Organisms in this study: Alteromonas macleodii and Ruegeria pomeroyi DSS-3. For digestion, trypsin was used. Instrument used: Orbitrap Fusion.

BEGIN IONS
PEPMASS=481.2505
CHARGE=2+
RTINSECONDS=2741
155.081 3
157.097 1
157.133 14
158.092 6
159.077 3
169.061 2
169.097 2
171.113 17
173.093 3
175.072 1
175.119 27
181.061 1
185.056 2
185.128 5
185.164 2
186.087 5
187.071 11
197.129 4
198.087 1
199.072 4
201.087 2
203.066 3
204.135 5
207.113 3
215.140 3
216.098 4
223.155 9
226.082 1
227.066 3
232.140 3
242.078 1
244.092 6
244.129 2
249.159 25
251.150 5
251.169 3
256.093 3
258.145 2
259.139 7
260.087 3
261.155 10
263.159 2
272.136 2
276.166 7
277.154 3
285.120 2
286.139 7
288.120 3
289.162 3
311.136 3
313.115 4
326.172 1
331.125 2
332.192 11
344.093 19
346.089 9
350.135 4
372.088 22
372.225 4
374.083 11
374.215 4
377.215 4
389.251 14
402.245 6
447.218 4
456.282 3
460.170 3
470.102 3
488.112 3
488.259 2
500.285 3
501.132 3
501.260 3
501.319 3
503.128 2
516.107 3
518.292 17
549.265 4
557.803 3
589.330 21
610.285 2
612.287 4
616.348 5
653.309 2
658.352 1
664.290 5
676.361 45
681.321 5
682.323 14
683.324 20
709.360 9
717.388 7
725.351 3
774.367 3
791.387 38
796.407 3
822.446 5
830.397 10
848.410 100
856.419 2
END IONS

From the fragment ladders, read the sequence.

Neutral mass 960.486 Da (precursor m/z 481.2505, 2+).

y ladder, read from the C-terminal end, beginning with water plus a proton (19.018):
y1 175.119: +156.101 = R
y2 276.166: +101.047 = T
y3 389.251: +113.085 = L/I
y4 518.292: +129.041 = E
y5 589.330: +71.038 = A
y6 676.361: +87.031 = S
y7 791.387: +115.026 = D
y8 848.410: +57.023 = G
Step from the final y ion to the whole peptide (MH+): 113.08 = L/I

The b-ion series, read from the N-terminus, with a start of 1.007 (one proton):
b2 171.113: +170.106 = tentatively A + V, or G + L/I, order unknown
b3 286.139: +115.026 = D

Calculated mass 960.488 Da; matched peptide IGDSAELTR. The ladders do not distinguish L from I.

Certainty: almost certain
Peak identities:
- 158.092: y1-NH3
- 159.077: SA internal
- 171.113: b2
- 173.093: AE-CO internal
- 175.072: DS-CO internal
- 175.119: y1
- 185.056: DS-H2O internal
- 197.129: LT-H2O internal
- 201.087: AE internal
- 203.066: DS internal
- 215.140: LT internal
- 242.078: GDS-H2O internal
- 258.145: a3
- 259.139: y2-NH3
- 260.087: GDS internal
- 276.166: y2
- 286.139: b3
- 288.120: SAE internal
- 331.125: GDSA internal
- 372.225: y3-NH3
- 389.251: y3
- 500.285: y4-H2O
- 518.292: y4
- 589.330: y5
- 658.352: y6-H2O
- 676.361: y6
- 774.367: y7-NH3
- 791.387: y7
- 830.397: y8-H2O
- 848.410: y8